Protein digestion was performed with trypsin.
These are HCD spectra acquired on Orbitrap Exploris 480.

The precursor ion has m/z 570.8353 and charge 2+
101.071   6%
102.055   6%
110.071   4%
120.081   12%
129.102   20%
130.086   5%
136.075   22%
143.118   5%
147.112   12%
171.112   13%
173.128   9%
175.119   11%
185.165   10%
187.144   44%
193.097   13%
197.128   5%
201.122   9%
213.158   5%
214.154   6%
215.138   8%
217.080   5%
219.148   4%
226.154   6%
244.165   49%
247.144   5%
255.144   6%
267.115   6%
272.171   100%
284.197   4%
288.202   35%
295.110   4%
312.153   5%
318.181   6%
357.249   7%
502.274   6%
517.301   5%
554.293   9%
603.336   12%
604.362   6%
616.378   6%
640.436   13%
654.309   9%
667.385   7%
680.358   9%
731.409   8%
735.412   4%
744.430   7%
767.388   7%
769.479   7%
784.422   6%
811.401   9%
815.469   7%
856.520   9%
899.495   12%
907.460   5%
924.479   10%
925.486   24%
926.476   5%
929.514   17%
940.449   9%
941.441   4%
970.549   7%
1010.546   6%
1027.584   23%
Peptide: IGNSEGIIIPK [0.99]
Mods: none
Chemical formula: C51H89N13O16
Error: +0.9 ppm
Backbone bonds with an ion: 8 of 10
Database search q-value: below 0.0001
Neutral mass: 1139.656 Da
Stretches of unproven order: G6-I8
Annotated peaks:
101.071   6% [unassigned]
102.055   6% [immonium E]
110.071   4% [unassigned]
120.081   12% [unassigned]
129.102   20% [y_1-H2O]
130.086   5% [y_1-NH3]
136.075   22% [unassigned]
143.118   5% [a_2]
147.112   12% [y_1]
171.112   13% [b_2]
173.128   9% [unassigned]
175.119   11% [unassigned]
185.165   10% [unassigned]
187.144   44% [unassigned]
193.097   13% [unassigned]
197.128   5% [unassigned]
201.122   9% [unassigned]
213.158   5% [unassigned]
214.154   6% [unassigned]
215.138   8% [unassigned]
217.080   5% [unassigned]
219.148   4% [unassigned]
226.154   6% [y_2-H2O]
244.165   49% [y_2]
247.144   5% [unassigned]
255.144   6% [unassigned]
267.115   6% [unassigned]
272.171   100% [unassigned]
284.197   4% [int(GII)]
288.202   35% [unassigned]
295.110   4% [unassigned]
312.153   5% [unassigned]
318.181   6% [unassigned]
357.249   7% [y_3]
502.274   6% [unassigned]
517.301   5% [unassigned]
554.293   9% [unassigned]
603.336   12% [unassigned]
604.362   6% [unassigned]
616.378   6% [unassigned]
640.436   13% [y_6]
654.309   9% [b_7-NH3]
667.385   7% [unassigned]
680.358   9% [unassigned]
731.409   8% [unassigned]
735.412   4% [unassigned]
744.430   7% [unassigned]
767.388   7% [b_8-NH3]
769.479   7% [y_7]
784.422   6% [b_8]
811.401   9% [unassigned]
815.469   7% [unassigned]
856.520   9% [y_8]
899.495   12% [unassigned]
907.460   5% [unassigned]
924.479   10% [unassigned]
925.486   24% [unassigned]
926.476   5% [unassigned]
929.514   17% [unassigned]
940.449   9% [unassigned]
941.441   4% [unassigned]
970.549   7% [y_9]
1010.546   6% [y_10-NH3]
1027.584   23% [y_10]
Looks chimeric with: VINAQALVTGR, 2+, precursor 571.34. Ions: 175.119 y_1, 213.158 b_2, 616.378 y_6, 744.430 y_7, 815.469 y_8, 929.514 y_9